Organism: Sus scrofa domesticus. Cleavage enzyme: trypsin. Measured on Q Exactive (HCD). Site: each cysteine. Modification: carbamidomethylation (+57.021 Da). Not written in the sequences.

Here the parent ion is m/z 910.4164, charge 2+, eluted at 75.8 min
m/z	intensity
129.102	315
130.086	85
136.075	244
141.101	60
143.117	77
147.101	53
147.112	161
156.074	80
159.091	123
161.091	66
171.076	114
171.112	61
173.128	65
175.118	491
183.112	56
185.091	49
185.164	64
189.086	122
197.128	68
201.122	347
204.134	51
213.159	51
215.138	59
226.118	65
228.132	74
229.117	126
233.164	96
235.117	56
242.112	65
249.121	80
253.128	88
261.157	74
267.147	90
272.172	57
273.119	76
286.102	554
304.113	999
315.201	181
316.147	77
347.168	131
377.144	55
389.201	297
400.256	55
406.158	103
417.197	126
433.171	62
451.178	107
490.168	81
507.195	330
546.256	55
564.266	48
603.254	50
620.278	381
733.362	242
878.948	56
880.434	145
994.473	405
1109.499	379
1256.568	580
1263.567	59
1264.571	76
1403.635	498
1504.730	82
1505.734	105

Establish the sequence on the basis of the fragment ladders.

The uncharged mass of the precursor at m/z 910.4164 (2+) is 1818.818 Da.

Beginning at water plus a proton (19.018), read the y ions from the C-terminus:
y1 175.118: +156.100 = R
y3 347.168: +172.050 = tentatively D + G, order unknown
y4 507.195: +160.027 = C(+57.02)
y5 620.278: +113.083 = L/I
y6 733.362: +113.084 = L/I
y7 880.434: +147.072 = F
y8 994.473: +114.039 = N
y9 1109.499: +115.026 = D
y10 1256.568: +147.069 = F
y11 1403.635: +147.067 = F
Remaining mass between the last y ion and MH+: 416.19 = a gap, not read here

b-ion ladder, read starting at the N-terminus, from a single proton (1.007):
b2 189.086: +188.079 = tentatively G + M, or S + T, order unknown
b3 304.113: +115.027 = D
b4 417.197: +113.084 = L/I
b5 564.266: +147.069 = F

Together the steps give <gap 188.079>DLFFDNFLLC<gap 172.050>R, with each open stretch written as its mass. L is written for L/I.

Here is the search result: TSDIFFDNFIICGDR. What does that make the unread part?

TS accounts for the 188.079 gap (calc. 188.080).
GD accounts for the 172.050 gap (calc. 172.048).
The whole peptide comes to 1818.825 Da, against 1818.818 measured.

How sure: near certain
Annotation:
m/z 175.118: y1
m/z 347.168: y3
m/z 507.195: y4
m/z 620.278: y5
m/z 733.362: y6
m/z 880.434: y7
m/z 994.473: y8
m/z 1109.499: y9
m/z 1256.568: y10
m/z 1403.635: y11
m/z 189.086: b2
m/z 304.113: b3
m/z 417.197: b4
m/z 564.266: b5
m/z 273.119: y2-NH3
m/z 490.168: y4-NH3
m/z 603.254: y5-NH3
m/z 171.076: b2-H2O
m/z 286.102: b3-H2O
m/z 546.256: b5-H2O
m/z 161.091: a2
m/z 389.201: a4
m/z 201.122: DI-CO internal
m/z 229.117: DI internal
m/z 233.164: IF-CO internal
m/z 261.157: IF internal
m/z 316.147: SDI internal
m/z 377.144: FDN internal